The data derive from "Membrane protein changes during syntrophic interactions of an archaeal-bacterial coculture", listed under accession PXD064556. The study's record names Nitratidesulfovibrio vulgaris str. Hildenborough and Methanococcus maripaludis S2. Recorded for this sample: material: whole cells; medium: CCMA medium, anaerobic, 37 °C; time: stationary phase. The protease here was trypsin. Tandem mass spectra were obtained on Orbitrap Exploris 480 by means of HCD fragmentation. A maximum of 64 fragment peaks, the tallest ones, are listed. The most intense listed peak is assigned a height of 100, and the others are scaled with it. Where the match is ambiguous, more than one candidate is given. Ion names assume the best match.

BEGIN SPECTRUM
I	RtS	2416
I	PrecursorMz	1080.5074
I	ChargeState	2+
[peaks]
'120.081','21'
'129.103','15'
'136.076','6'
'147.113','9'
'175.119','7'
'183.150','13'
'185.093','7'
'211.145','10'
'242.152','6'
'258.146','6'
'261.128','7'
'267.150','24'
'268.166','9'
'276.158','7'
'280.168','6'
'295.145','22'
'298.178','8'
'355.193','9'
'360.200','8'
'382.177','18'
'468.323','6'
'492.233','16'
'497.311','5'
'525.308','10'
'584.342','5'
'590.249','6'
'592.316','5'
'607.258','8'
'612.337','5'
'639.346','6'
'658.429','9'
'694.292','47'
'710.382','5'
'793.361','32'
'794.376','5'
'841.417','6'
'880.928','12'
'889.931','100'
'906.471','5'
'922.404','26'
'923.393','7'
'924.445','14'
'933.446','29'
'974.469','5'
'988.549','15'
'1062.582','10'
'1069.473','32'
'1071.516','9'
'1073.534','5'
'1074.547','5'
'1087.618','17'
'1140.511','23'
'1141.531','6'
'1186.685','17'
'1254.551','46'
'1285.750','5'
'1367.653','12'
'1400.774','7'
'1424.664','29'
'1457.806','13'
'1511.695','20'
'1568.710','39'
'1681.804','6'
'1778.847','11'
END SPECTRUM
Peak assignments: 147.113: y1 +K, 276.158: y2 +E, 492.233: y4 +SE, 607.258: y5 +D, 694.292: y6 +S, 793.361: y7 +V, 922.404: y8 +E, 1069.473: y9 +F, 1140.511: y10 +A, 1254.551: y11 +N, 1424.664: y13 +GI, 1511.695: y14 +S, 1568.710: y15 +G, 1681.804: y16 +L, 1778.847: y17 +P, 889.931: y17(2+), 933.446: y18(2+) +S, 295.145: b2 +FF, 382.177: b3 +S, 592.316: b5 +PL, 906.471: b9, 129.103: y1-18, 258.146: y2-18, 880.928: y17-18(2+), 924.445: y18-18(2+), 267.150: a2, 1071.516: parent-18(2+), 183.150: internal-PL-28, 185.093: internal-SP, 211.145: internal-PL, 268.166: internal-PLG, 280.168: internal-SPL-18, 298.178: internal-SPL, 525.308: internal-PLGSGI, 120.081: immonium F
Interpretation: FFSPLGSGINAFEVSDSEEK - very likely, 90%
Modifications: none
Molecular formula: C97H142N22O34
Theoretical neutral mass: 2159.0059 Da
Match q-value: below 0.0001
Source protein: Uncharacterized protein (DVU_2717, Q727Y7)
Neutral mass: 2159.000 Da
Likely also present: M(ox)LVDDLGDVVVTNDGVTILR/2 at m/z 1080.57, with 175.119: y1, 261.128: b2, 590.249: b5, 658.429: y6, 988.549: y9, 1087.618: y10, 1186.685: y11, 1285.750: y12, 1400.774: y13, 1457.806: y14